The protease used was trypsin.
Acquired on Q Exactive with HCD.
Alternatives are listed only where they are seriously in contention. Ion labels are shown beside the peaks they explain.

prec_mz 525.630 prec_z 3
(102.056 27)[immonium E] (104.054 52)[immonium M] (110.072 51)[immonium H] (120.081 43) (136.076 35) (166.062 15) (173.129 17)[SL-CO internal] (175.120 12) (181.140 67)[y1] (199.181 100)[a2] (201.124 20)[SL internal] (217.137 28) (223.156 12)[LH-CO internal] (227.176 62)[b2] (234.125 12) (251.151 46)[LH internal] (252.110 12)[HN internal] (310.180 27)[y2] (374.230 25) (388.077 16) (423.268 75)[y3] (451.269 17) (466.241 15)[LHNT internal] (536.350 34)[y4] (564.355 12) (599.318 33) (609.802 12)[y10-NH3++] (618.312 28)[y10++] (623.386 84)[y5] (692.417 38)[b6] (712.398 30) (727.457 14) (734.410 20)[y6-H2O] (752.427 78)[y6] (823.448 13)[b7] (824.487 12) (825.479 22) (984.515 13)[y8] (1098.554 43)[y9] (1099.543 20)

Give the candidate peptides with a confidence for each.
IILHNTMESLLER(+6)
Confidence: secure

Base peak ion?
m/z 199.181 is identified as a2, representing the first 2 residues (II), charge 1+, minus CO.

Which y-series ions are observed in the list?
y1, y2, y3, y4, y5, y6, y8, y9 and y10.

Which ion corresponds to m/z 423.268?
The peak at m/z 423.268 is assigned to y3, which represents the last 3 residues (LER), charge 1+.

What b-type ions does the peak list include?
b2, b6 and b7.